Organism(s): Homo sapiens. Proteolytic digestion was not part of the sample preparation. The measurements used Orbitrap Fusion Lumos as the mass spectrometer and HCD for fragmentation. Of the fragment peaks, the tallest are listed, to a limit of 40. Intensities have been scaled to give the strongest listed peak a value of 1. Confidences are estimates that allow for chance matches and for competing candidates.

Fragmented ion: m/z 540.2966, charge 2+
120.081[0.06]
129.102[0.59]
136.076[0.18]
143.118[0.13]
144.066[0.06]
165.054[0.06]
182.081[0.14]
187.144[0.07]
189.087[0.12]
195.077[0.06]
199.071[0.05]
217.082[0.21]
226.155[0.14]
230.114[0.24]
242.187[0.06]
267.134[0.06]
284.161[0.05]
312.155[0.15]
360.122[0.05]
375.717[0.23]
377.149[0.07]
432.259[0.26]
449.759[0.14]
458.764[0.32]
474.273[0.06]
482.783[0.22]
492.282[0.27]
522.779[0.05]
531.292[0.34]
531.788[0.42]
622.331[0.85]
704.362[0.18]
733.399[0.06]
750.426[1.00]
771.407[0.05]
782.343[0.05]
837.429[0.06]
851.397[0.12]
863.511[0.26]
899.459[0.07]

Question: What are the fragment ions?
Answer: 136.076 immonium Y, 182.081 y1, 189.087 a2, 199.071 b2-H2O, 217.082 b2, 242.187 internal IK, 312.155 b3-H2O, 375.717 y6++, 432.259 y7++, 449.759 b8++, 474.273 y8-NH3++, 482.783 y8++, 531.292 parent-H2O++, 531.788 parent-NH3++, 622.331 y5, 733.399 y6-NH3, 750.426 y6, 863.511 y7

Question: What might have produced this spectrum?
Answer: DTIKGRLNY [confident, 99%]
Further peaks fit a co-eluting peptide: TQM(ox)PDPKTF (2+), giving 230.114 b2, 267.134 y2, 377.149 b3, 492.282 y4, 704.362 y6, 851.397 y7